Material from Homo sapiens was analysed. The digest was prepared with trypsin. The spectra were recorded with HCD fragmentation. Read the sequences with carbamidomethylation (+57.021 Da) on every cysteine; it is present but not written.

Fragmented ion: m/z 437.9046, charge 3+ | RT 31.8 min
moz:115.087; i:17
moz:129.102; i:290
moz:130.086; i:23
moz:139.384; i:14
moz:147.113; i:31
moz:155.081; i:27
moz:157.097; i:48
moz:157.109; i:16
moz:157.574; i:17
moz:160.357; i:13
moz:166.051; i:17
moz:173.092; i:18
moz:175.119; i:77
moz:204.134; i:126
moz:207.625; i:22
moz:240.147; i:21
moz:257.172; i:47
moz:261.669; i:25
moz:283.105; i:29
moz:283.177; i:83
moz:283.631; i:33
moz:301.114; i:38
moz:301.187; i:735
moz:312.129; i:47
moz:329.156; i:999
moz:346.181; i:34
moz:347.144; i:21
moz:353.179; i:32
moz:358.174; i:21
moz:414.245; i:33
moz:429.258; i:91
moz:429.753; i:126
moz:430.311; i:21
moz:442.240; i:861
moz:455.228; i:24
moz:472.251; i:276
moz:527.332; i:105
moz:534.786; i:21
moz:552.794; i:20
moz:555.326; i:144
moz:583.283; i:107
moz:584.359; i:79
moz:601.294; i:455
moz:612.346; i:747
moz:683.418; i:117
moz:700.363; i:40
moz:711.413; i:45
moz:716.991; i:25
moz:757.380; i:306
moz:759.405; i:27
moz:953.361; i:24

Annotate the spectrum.
ion	m/z
y1	147.113
y2	204.134
y3	301.187
y5	472.251
y6	601.294
y7	700.363
y8	757.380
b3	329.156
b4	442.240
b5	555.326
b6	612.346
b7	711.413
y1-H2O	129.102
y1-NH3	130.086
y3-H2O	283.177
y5-NH3	455.228
b3-NH3	312.129
a4	414.245
a5	527.332
a7	683.418
internal-PG	155.081
internal-GV	157.097
internal-Q(deam)GN	301.114

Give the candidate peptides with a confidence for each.
1) RGDIIGVQ(deam)GNPGK (firm, 99%)

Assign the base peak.
The peak at m/z 329.156 is assigned to b3, which represents the first 3 residues (RGD), charge 1+.

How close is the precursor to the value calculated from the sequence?
Expected m/z 437.9054; deviation -1.7 ppm.

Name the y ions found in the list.
y1, y2, y3, y5, y6, y7 and y8.

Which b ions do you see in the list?
b3, b4, b5, b6 and b7.